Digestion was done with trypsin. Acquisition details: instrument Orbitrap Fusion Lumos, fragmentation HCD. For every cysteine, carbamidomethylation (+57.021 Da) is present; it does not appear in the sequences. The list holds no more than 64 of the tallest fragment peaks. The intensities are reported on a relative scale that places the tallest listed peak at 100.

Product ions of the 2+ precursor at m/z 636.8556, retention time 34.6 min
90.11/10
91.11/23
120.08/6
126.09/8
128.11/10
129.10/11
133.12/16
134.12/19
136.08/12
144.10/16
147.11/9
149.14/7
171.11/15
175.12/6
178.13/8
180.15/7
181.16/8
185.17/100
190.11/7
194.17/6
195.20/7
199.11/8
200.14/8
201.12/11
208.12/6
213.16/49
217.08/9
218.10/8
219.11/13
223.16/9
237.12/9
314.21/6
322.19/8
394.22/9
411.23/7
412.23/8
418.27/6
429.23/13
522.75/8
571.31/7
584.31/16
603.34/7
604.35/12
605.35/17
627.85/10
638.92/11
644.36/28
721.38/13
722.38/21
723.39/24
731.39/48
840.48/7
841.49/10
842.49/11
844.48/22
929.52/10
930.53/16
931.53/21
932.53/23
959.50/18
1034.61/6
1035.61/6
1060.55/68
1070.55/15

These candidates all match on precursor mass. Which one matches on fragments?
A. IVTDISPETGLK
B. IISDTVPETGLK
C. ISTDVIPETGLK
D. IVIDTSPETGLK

Answer: A

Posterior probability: 99%
Annotation:
y1-H2O: 129.10
y1: 147.11
internal GL: 171.11
a2: 185.17
internal VT: 201.12
b2: 213.16
internal TD: 217.08
b3: 314.21
b4-H2O: 411.23
y4: 418.27
b4: 429.23
y11-H2O(2+): 571.31
precursor-H2O(2+): 627.85
y6: 644.36
y7: 731.39
y8: 844.48
y9: 959.50
y10: 1060.55